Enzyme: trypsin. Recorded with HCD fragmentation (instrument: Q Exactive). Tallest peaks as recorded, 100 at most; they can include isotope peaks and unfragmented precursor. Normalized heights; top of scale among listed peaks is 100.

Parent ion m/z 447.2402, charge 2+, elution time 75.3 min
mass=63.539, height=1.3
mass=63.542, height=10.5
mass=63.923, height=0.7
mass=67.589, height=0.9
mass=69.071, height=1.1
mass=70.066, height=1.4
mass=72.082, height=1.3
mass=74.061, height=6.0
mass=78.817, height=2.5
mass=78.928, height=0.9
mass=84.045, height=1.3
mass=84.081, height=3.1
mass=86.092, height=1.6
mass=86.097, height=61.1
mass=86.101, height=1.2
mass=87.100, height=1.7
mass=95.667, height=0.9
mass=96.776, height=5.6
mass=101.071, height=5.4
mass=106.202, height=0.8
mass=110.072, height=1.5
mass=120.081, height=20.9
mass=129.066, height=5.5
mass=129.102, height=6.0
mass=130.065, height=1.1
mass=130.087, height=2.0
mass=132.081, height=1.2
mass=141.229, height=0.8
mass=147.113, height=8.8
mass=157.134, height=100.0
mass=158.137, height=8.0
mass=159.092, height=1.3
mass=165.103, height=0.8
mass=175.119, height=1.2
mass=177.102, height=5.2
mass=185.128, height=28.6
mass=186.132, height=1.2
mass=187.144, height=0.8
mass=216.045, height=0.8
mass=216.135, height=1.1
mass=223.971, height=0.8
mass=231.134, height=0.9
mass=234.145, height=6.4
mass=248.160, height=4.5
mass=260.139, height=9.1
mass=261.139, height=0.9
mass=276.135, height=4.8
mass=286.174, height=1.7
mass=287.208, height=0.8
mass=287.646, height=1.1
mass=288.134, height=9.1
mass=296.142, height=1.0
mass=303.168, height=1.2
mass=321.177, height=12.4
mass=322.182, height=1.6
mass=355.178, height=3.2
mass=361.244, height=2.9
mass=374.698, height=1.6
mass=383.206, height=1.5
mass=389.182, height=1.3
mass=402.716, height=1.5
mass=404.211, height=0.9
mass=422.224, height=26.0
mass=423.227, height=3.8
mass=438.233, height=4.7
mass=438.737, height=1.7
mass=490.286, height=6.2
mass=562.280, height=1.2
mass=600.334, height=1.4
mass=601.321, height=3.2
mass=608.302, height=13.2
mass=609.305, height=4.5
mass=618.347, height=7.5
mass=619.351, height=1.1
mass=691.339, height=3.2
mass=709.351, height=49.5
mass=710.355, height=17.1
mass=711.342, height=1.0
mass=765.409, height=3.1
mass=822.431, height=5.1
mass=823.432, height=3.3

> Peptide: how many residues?
Residues: 8.

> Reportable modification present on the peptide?
No, there is none to report.

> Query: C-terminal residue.
K (lysine).

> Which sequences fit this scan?
AITWTSSK, probability 0.99

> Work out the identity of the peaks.
74.061	Imm-T
84.081	Imm-K-NH3
86.097	Imm-L/I
87.100	Imm-L/I isotope
129.102	y1-H2O+
130.087	y1-NH3+
147.113	y1+
157.134	a2+
158.137	a2+ isotope
159.092	Imm-W
185.128	b2+
186.132	b2+ isotope
216.135	y2-H2O+
234.145	y2+
260.139	internal TW-CO
261.139	internal TW-CO isotope
286.174	b3+
288.134	internal TW
296.142	y5-NH3++
303.168	y3-H2O+
321.177	y3+
322.182	y3+ isotope
355.178	y6++
389.182	internal TWT
402.716	y7-H2O++
404.211	y4-H2O+
422.224	y4+
423.227	y4+ isotope
438.233	p-H2O++
438.737	p-H2O++ isotope
608.302	y5+
609.305	y5+ isotope
691.339	y6-H2O+
709.351	y6+
710.355	y6+ isotope
822.431	y7+
823.432	y7+ isotope

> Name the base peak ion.
m/z 157.134 represents a2+, namely the first 2 residues (AI), charge 1+, minus CO.

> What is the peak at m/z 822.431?
At m/z 822.431: y7+, corresponding to the last 7 residues (ITWTSSK), charge 1+.